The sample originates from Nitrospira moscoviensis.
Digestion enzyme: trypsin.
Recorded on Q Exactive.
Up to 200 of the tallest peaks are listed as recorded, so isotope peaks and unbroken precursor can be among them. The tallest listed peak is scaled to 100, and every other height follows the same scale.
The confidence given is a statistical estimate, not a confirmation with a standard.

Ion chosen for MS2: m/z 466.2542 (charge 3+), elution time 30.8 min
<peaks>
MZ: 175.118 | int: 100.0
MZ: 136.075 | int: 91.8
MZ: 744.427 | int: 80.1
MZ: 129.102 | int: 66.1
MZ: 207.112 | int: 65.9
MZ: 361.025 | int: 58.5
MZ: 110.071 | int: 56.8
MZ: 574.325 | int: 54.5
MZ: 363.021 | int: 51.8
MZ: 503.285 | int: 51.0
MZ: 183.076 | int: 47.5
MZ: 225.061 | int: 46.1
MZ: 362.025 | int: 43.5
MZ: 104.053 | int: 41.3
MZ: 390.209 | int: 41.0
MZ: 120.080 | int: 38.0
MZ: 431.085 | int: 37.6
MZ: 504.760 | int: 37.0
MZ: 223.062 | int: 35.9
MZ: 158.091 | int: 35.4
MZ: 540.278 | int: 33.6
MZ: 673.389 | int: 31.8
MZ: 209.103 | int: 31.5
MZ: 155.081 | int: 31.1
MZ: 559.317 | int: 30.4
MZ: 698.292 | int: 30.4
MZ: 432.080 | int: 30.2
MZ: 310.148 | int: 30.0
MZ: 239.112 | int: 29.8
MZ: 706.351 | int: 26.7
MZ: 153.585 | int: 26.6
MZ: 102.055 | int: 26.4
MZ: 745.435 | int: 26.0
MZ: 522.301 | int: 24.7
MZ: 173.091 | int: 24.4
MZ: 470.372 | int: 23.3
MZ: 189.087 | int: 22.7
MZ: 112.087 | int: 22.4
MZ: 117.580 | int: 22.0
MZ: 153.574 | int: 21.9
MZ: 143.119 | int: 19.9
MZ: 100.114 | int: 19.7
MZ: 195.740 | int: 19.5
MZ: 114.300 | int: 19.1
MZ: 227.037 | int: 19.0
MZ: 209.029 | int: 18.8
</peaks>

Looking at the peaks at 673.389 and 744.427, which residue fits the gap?
The separation is 71.038, consistent with alanine (A) at residue mass 71.037.

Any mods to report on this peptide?
None to report.

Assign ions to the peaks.
175.12 y1+ +R, 390.21 y3+ +QS, 503.29 y4+ +L, 574.33 y5+ +A, 673.39 y6+ +V, 744.43 y7+ +A, 158.09 y1-NH3+, 183.08 b2-H2O+, 706.35 b7-H2O+, 102.06 a1+, 173.09 a2+, 310.15 int THA, 110.07 immonium H, 112.09 immonium R-NH3, 745.44 y7+ iso1

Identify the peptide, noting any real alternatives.
EATLTHAVALQSR - near certain